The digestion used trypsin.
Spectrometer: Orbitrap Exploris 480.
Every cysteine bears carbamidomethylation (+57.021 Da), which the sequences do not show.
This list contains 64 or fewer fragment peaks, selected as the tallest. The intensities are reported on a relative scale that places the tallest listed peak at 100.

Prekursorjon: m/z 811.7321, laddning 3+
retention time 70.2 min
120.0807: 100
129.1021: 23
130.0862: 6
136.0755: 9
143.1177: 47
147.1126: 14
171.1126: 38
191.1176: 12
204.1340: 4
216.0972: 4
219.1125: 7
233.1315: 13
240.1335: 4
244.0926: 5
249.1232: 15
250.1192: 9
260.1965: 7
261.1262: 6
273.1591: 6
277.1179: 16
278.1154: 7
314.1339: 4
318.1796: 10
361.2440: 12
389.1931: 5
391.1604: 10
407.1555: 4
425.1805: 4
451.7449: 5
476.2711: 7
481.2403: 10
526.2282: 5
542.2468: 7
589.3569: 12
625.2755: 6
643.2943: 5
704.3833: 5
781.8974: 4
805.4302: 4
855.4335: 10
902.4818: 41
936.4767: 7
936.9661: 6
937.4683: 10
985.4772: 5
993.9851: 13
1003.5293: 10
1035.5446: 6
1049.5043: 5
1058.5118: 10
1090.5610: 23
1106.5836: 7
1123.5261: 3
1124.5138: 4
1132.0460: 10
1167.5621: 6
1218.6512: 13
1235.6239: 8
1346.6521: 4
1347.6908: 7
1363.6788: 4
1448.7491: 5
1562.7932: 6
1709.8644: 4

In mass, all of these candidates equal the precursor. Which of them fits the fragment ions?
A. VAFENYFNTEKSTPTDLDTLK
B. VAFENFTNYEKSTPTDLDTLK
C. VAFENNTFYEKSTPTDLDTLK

Pick A, VAFENYFNTEKSTPTDLDTLK. Matched b and y ions stand at 25 for A, 20 for B and 20 for C.

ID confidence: almost certain, 99%
Matched peaks:
* 120.08 = imm. F
* 129.10 = y1-H2O
* 130.09 = y1-NH3
* 136.08 = imm. Y
* 143.12 = a2
* 147.11 = y1
* 171.11 = b2
* 191.12 = internal AF-CO
* 216.10 = internal NT
* 219.11 = internal AF
* 244.09 = internal EN
* 249.12 = internal FE-CO
* 250.12 = internal NY-CO
* 260.20 = y2
* 277.12 = internal FE
* 278.12 = internal NY
* 314.13 = internal PTD
* 318.18 = b3
* 361.24 = y3
* 391.16 = internal FEN
* 407.16 = internal ENY
* 425.18 = internal NYF
* 451.74 = y8^2+
* 476.27 = y4
* 526.23 = internal YFNT
* 542.25 = internal PTDLD
* 589.36 = y5
* 643.29 = internal PTDLDT
* 704.38 = y6
* 781.90 = y14^2+
* 805.43 = y7
* 855.43 = y15^2+
* 902.48 = y8
* 936.97 = y16^2+
* 937.47 = y16^2+ isotope
* 985.48 = y17-NH3^2+
* 993.99 = y17^2+
* 1003.53 = y9
* 1049.50 = y18-H2O^2+
* 1058.51 = y18^2+
* 1090.56 = y10
* 1123.53 = y19-NH3^2+
* 1132.05 = y19^2+
* 1167.56 = y20^2+
* 1218.65 = y11
* 1347.69 = y12
* 1448.75 = y13
* 1562.79 = y14
* 1709.86 = y15
Probable second peptide in the scan: M[Oxidation]LQEAVDNLIYNGK [z=2] - y2 204.13, b2 261.13, y4 481.24, y8 936.48, y9 1035.54, y10 1106.58, y11 1235.62, y12 1363.68